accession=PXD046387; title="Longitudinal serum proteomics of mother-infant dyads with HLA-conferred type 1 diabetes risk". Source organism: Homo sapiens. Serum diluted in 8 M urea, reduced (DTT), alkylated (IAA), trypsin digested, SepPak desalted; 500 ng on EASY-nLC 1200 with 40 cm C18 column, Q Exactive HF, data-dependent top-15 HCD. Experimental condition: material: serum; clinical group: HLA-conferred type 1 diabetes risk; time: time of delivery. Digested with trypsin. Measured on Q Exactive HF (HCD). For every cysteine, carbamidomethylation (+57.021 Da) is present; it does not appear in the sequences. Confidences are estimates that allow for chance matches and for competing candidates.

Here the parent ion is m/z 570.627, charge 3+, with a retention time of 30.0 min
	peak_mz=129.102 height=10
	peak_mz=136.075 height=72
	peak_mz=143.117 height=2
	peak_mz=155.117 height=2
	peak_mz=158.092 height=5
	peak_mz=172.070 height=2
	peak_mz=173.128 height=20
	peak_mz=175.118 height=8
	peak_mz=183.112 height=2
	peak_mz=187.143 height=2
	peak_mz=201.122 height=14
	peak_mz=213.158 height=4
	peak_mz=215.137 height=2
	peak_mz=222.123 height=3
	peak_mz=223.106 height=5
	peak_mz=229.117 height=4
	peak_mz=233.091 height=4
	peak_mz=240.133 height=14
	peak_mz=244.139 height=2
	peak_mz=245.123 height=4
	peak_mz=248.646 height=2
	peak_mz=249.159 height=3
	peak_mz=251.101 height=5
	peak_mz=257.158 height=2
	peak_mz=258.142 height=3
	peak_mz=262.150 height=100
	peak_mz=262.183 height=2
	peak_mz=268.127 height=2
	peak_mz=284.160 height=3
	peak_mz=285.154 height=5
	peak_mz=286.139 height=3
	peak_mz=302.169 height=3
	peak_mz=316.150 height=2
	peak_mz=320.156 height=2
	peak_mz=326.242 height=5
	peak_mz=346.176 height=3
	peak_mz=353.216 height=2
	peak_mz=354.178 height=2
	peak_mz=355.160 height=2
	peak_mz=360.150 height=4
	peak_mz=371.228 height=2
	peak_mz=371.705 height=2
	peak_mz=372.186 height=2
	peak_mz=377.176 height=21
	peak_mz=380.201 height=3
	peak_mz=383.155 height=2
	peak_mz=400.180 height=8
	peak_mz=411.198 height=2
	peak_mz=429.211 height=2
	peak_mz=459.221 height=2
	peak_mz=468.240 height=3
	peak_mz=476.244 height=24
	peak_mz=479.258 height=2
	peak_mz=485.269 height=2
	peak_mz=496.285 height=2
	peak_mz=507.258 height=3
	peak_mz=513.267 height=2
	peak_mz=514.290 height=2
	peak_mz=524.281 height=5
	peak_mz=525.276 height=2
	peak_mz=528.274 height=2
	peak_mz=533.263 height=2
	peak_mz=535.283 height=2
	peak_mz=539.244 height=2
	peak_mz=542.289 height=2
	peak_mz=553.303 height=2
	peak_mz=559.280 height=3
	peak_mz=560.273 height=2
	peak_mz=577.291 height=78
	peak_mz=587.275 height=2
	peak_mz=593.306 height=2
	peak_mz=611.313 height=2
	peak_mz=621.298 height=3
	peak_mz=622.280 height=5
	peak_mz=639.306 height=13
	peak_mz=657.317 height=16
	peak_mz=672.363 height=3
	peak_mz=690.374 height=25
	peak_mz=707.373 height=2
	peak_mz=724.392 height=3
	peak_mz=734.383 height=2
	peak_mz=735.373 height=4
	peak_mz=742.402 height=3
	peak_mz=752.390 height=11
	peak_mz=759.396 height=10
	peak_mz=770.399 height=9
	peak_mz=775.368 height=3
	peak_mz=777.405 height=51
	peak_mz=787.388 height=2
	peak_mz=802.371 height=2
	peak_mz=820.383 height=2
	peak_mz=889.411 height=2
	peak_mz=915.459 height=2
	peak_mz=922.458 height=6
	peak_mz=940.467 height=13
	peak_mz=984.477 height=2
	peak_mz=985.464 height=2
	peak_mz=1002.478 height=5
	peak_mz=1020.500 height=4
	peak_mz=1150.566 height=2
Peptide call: EKNGIDIYSLTVDSR, probability 99%
Intensity explained: 85%
Backbone bonds with an ion: 13 of 14
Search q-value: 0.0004
Organism: Homo sapiens
Measured neutral mass: 1708.859 Da
Stretches of unproven order: E1-K2
Assigned peaks:
262.150 → y_2
577.291 → y_5
136.075 → imm(Y)
777.405 → y_7
690.374 → y_6
476.244 → y_4
377.176 → y_3
173.128 → int SL-CO
657.317 → b_6
240.133 → b_2-H2O
201.122 → int SL
639.306 → b_6-H2O
940.467 → y_8
752.390 → b_7-H2O
759.396 → y_7-H2O
770.399 → b_7
400.180 → int NGID
175.118 → y_1
922.458 → y_8-H2O
285.154 → int NGI
1002.478 → b_9-H2O
223.106 → int YS-CO
251.101 → int YS
524.281 → b_5-H2O
158.092 → y_1-NH3
360.150 → y_3-NH3
245.123 → y_2-NH3
229.117 → int ID
1020.500 → b_9
233.091 → int YS-H2O
302.169 → int SLT
672.363 → y_6-H2O
258.142 → b_2
284.160 → int SLT-H2O
380.201 → y_7-H2O^2
559.280 → y_5-H2O
742.402 → a_7
286.139 → int GID
172.070 → int NG
542.289 → b_5
354.178 → b_3-H2O
411.198 → b_4-H2O
215.137 → int LT
355.160 → b_3-NH3
915.459 → b_8-H2O
320.156 → b_6-H2O^2
244.139 → y_2-H2O
187.143 → int LT-CO
316.150 → int TVD
1150.566 → y_10-H2O
183.112 → int SL-H2O
372.186 → b_3
429.211 → b_4
459.221 → y_4-NH3